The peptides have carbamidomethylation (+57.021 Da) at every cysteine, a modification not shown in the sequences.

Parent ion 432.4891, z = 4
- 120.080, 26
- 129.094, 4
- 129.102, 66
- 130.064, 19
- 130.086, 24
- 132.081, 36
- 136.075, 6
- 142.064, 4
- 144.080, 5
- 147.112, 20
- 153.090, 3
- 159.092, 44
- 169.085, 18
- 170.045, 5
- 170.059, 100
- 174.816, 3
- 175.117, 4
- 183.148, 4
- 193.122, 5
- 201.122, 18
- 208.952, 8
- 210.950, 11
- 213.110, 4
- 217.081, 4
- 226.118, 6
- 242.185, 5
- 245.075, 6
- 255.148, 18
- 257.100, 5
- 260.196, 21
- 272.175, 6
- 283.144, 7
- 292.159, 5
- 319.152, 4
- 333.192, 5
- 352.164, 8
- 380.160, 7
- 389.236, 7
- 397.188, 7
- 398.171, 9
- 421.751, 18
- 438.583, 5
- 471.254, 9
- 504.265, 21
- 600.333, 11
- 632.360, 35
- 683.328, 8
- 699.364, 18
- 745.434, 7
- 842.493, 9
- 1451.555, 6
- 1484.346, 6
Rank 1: WLDLKDNPLKDELK (99%)
PTMs: none | Chemical formula: C79H127N19O24 | Mass error: -1.6 ppm | Matched intensity: 43% | Protein: Leucine-rich repeat-containing protein 59 (MEDL_29533, A0A8S3SCM0) | Organism: Mytilus edulis | Neutral mass: 1725.927 Da | Order not fixed by the main ion series: W1-L4, K5-N7
Peak identities:
ion	m/z
y1-H2O	129.102
y1-NH3	130.086
y1	147.112
imm W	159.092
y2-H2O	242.185
y2	260.196
a2	272.175
y3	389.236
b3-H2O	397.188
y7 2+	421.751
internal LKDN	471.254
y4	504.265
y10 2+	600.333
y5	632.360
y6	745.434
y7	842.493

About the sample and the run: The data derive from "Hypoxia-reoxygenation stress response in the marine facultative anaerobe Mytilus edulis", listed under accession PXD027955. The biological source of the sample is Mytilus edulis. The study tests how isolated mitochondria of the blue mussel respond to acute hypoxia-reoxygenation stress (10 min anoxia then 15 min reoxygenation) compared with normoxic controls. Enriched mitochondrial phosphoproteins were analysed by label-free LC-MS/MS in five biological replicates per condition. Sample conditions: material: digestive gland mitochondria; extract: phosphoprotein enrichment; treatment: normoxic control. enzyme=trypsin. Run on Q Exactive.